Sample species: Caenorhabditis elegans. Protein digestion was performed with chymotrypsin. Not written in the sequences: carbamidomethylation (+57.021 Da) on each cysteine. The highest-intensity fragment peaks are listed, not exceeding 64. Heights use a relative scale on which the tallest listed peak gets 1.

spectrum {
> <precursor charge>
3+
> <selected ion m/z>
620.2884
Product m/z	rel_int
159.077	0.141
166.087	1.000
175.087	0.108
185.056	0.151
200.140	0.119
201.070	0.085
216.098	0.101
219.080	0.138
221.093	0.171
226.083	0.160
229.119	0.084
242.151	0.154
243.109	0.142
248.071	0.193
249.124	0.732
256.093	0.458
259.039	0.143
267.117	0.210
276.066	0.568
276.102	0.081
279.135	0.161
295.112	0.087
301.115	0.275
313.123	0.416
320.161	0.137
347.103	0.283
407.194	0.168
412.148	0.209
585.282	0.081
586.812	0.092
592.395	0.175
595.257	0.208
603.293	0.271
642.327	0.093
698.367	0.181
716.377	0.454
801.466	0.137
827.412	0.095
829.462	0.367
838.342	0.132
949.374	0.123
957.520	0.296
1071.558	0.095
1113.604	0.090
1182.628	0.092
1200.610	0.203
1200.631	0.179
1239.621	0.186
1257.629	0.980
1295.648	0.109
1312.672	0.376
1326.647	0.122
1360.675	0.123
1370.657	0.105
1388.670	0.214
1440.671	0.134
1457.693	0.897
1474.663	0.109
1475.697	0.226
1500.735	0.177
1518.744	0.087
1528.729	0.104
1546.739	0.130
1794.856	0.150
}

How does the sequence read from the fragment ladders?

The precursor at m/z 620.2884 with charge 3+ has a neutral mass of 1857.843 Da.

Reading from the N-terminal end, the b series starts at a proton (1.007):
b2 276.066: +275.059 = a gap that may be C(+57.02) + D (this step gives no order)
b3 347.103: +71.037 = A
b5 603.293: +256.190 = a mass that would fit K + K
b6 716.377: +113.084 = L/I
b7 829.462: +113.085 = L/I
b8 957.520: +128.058 = Q
b9 1071.558: +114.038 = N
b10 1200.610: +129.052 = E
b11 1257.629: +57.019 = G
b12 1388.670: +131.041 = M
b13 1475.697: +87.027 = S
b14 1546.739: +71.042 = A
The gap from the last b ion to the whole peptide (MH+, less water) is 294.10, which corresponds to a gap that may be F + M(+15.99), or M + Y (this step gives no order)

Together the steps give <gap 275.059>A<gap 256.190>LLQNEGMSA<gap 294.10>, with each open stretch written as its mass. Mass does not tell L from I, so L stands for either.

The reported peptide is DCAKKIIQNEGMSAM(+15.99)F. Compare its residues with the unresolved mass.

DC(+57.02) accounts for the 275.059 gap (calc. 275.058).
KK accounts for the 256.190 gap (calc. 256.190).
M(+15.99)F accounts for the 294.10 gap (calc. 294.104).
The whole peptide comes to 1857.842 Da, against 1857.843 measured.

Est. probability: 99%
Interpreted peaks:
y1: 166.087
b11: 1257.629
b13-H2O: 1457.693
y2-CH4SO: 249.124
b2: 276.066
b6: 716.377
y2: 313.123
b7: 829.462
b8: 957.520
b3: 347.103
NEG internal: 301.115
b5: 603.293
b13: 1475.697
b12: 1388.670
y6-CH4SO: 595.257
b10: 1200.610
a2: 248.071
b11-H2O: 1239.621
b6-H2O: 698.367
y4-CH4SO: 407.194
IQ internal: 242.151
QN internal: 243.109
SA internal: 159.077
MS internal: 219.080
a7: 801.466
y3-CH4SO: 320.161
y8-CH4SO: 838.342
b14: 1546.739
a12: 1360.675
AK internal: 200.140
b12-H2O: 1370.657
b14-H2O: 1528.729
b9: 1071.558
y2-H2O: 295.112
a14: 1518.744
MS-H2O internal: 201.070
GMS internal: 276.102
b5-H2O: 585.282